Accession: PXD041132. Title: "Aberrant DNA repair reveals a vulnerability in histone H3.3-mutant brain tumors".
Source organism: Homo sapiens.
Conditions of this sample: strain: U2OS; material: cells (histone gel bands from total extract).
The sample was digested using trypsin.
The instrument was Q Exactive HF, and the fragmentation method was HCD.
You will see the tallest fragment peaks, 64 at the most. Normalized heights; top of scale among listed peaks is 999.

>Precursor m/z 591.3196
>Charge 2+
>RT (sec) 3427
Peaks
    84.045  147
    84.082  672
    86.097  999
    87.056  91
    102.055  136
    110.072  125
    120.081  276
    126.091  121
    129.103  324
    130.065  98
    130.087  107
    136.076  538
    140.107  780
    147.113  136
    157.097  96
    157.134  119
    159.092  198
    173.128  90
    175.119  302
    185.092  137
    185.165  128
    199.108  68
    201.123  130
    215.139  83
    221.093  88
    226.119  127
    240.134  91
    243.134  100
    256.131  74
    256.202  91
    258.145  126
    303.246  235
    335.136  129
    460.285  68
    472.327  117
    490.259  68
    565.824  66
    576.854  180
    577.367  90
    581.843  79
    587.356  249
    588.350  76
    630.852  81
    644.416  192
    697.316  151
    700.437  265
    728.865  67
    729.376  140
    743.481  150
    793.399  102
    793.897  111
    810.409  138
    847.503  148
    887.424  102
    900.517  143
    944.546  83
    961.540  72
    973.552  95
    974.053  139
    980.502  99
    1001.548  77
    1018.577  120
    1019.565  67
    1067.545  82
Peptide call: YGNFIDK(prop)LR
Match probability: 0.90
Modifications: propionylation on K7; Calculated mass: 1180.6241 Da; Mass error: +0.5 ppm; Intensity explained: 33%; Bond coverage: 7 of 8; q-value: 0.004; Observed mass: 1180.625 Da; Order taken from the database: K7-L8
Peak labels: 175.119 = y(1) | 472.327 = y(3) | 587.356 = y(4) | 700.437 = y(5) | 847.503 = y(6) | 961.540 = y(7) | 1018.577 = y(8) | 221.093 = b(2) | 335.136 = b(3) | 1001.548 = y(8)-NH3 | 86.097 = immonium L/I | 87.056 = immonium N | 120.081 = immonium F | 136.076 = immonium Y